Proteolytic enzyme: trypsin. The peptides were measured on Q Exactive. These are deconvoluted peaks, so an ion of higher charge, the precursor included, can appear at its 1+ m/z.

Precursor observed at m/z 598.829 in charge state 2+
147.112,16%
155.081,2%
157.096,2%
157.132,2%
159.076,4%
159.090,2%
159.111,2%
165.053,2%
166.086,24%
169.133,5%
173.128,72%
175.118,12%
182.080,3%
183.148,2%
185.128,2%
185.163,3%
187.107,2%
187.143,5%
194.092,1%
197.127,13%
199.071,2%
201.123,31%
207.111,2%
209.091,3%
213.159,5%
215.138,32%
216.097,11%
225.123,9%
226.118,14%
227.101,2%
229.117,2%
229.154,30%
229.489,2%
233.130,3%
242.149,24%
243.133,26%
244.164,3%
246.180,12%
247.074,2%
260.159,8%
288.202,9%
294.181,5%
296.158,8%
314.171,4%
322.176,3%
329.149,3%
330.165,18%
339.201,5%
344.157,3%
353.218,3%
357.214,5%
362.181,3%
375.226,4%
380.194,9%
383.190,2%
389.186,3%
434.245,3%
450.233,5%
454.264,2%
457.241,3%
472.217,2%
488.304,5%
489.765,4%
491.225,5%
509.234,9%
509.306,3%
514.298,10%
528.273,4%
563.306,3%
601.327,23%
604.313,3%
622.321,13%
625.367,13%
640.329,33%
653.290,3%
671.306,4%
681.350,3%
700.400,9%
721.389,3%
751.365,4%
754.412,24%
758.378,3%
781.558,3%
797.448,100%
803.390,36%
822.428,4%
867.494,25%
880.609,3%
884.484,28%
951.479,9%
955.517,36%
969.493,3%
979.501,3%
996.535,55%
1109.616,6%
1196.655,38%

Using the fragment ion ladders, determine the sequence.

The neutral mass is 1195.643 Da for the 2+ precursor at m/z 598.829.

y fragments, read from the C-terminus, starting with one water and one proton (19.018):
y1 147.112: +128.094 = K
y2 246.180: +99.068 = V
y3 375.226: +129.046 = E
y4 488.304: +113.078 = L/I
y5 625.367: +137.063 = H
y6 754.412: +129.045 = E
y7 867.494: +113.082 = L/I
y8 996.535: +129.041 = E
y9 1109.616: +113.081 = L/I
Remaining mass between the last y ion and MH+: 87.03 = S

b ions: N-terminus first, starting mass one proton (1.007):
b2 201.123: +200.116 = a gap, perhaps L/I + S, or T + V
b3 330.165: +129.042 = E
b 822.428: +492.263 = a stretch that the mass alone does not identify
b 951.479: +129.051 = E
Delta mass, final b ion to full peptide (MH+ minus water): 227.16 = a gap, perhaps K + V

Result: SLELEHIEVK, 1195.645 Da (calculated). Caveat: nothing in these steps tells L from I.

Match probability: 99%
Marked peaks: 173.128 [a2+], 996.535 [y8+], 1196.655 [prec+], 201.123 [b2+], 229.154 [y2-NH3+], 867.494 [y7+], 754.412 [y6+], 330.165 [b3+], 147.112 [y1+], 625.367 [y5+], 246.180 [y2+], 951.479 [b8+], 509.234 [int(ELEH)], 380.194 [int(LEH)], 1109.616 [y9+], 357.214 [y3-H2O+], 488.304 [y4+], 375.226 [y3+], 489.765 [y8-H2O++], 822.428 [b7+], 362.181 [int(LEH-H2O)], 434.245 [y7++], 979.501 [y8-NH3+]